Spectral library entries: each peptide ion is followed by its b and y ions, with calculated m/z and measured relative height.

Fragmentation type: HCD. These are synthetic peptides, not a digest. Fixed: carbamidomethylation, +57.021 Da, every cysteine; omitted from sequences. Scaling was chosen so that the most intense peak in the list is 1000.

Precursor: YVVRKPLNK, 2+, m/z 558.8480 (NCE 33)
147.113=351 = y1 | 236.150=130 = y4++ | 261.156=714 = y2 | 263.139=506 = b2 | 362.207=52 = b3 |
372.232=26 = b6++ | 374.240=65 = y3 | 378.248=26 = y6++ | 427.782=156 = y7++ | 428.774=65 = b7++ |
471.293=338 = y4 | 477.316=182 = y8++ | 485.795=182 = b8++ | 518.309=273 = b4 | 599.388=130 = y5 |
646.404=701 = b5 | 743.456=130 = b6 | 755.489=169 = y6 | 854.557=740 = y7 | 856.540=1000 = b7 |
953.625=169 = y8 | 970.583=597 = b8

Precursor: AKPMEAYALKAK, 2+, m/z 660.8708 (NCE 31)
147.113=40 = y1 | 200.139=210 = b2 | 218.150=70 = y2 | 346.245=40 = y3 | 459.329=40 = y4 |
488.252=20 = b9++ | 512.778=20 = y9++ | 530.366=60 = y5 | 552.299=50 = b10++ | 561.305=1000 = y10++ |
625.352=60 = y11++ | 693.429=80 = y6 | 764.466=100 = y7 | 862.413=10 = b8 | 893.509=210 = y8 |
975.497=90 = b9 | 1024.550=120 = y9 | 1103.592=30 = b10 | 1121.602=580 = y10

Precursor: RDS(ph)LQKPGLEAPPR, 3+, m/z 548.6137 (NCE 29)
175.119=60 = y1 | 185.116=20 = y3++ | 272.135=190 = b2 | 272.172=20 = y2 | 341.698=10 = y6++ |
369.224=250 = y3 | 418.735=1000 = y8++ | 439.134=50 = b3 | 440.262=350 = y4 | 453.216=60 = b7++ |
481.726=30 = b8++ | 482.782=160 = y9++ | 538.268=50 = b9++ | 546.812=20 = y10++ | 552.218=20 = b4 |
569.304=390 = y5 | 602.790=50 = b10++ | 638.308=50 = b11++ | 680.276=390 = b5 | 682.388=140 = y6 |
686.853=60 = y12++ | 735.361=10 = b13++ | 739.410=310 = y7 | 808.371=270 = b6 | 836.462=800 = y8 |
964.557=30 = y9

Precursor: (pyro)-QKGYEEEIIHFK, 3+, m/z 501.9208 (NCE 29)
147.113=100 = y1 | 216.124=90 = y3++ | 240.134=350 = b2 | 272.666=160 = y4++ | 294.181=480 = y2 |
295.134=30 = b5++ | 297.156=90 = b3 | 329.208=220 = y5++ | 359.656=30 = b6++ | 393.729=60 = y6++ |
424.177=30 = b7++ | 431.240=800 = y3 | 458.250=40 = y7++ | 460.219=400 = b4 | 480.719=10 = b8++ |
522.772=40 = y8++ | 544.324=1000 = y4 | 589.262=430 = b5 | 604.303=50 = y9++ | 605.791=100 = b10++ |
632.814=170 = y10++ | 657.408=630 = y5 | 679.325=20 = b11++ | 718.304=330 = b6 | 786.451=350 = y6 |
847.347=410 = b7 | 915.493=140 = y7 | 960.431=130 = b8 | 1044.536=40 = y8 | 1073.515=40 = b9

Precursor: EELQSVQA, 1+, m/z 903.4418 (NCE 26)
218.114=506 = y2 | 259.092=1000 = b2 | 317.182=207 = y3 | 372.177=747 = b3 | 404.214=207 = y4 |
500.235=759 = b4 | 532.273=276 = y5 | 587.267=712 = b5 | 645.357=126 = y6 | 686.336=598 = b6 |
814.394=356 = b7

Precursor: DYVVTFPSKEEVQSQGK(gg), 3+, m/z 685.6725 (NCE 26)
261.156=130 = y1 | 279.098=850 = b2 | 318.177=310 = y2 | 378.166=620 = b3 | 446.236=30 = y3 |
477.234=110 = b4 | 533.268=230 = y4 | 578.282=40 = b5 | 661.326=130 = y5 | 665.833=820 = y11++ |
739.368=490 = y12++ | 760.395=90 = y6 | 789.892=740 = y13++ | 839.426=1000 = y14++ | 888.960=580 = y15++ |
1018.480=60 = y8 | 1295.615=70 = b11 | 1330.660=190 = y11

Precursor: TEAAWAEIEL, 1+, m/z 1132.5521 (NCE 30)
231.098=290 = b2 | 302.135=910 = b3 | 373.172=1000 = b4 | 559.251=340 = b5 | 630.288=530 = b6 |
759.331=600 = b7 | 872.415=270 = b8

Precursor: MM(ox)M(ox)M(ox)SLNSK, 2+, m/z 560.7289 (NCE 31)
147.113=180 = y1 | 234.145=440 = y2 | 279.083=500 = b2 | 348.188=390 = y3 | 421.691=150 = y7++ |
426.119=140 = b3 | 461.272=110 = y4 | 495.209=790 = y8++ | 548.304=420 = y5 | 573.154=90 = b4 |
660.186=70 = b5 | 695.339=380 = y6 | 773.270=70 = b6 | 842.375=1000 = y7 | 887.313=60 = b7 |
974.345=20 = b8 | 989.410=190 = y8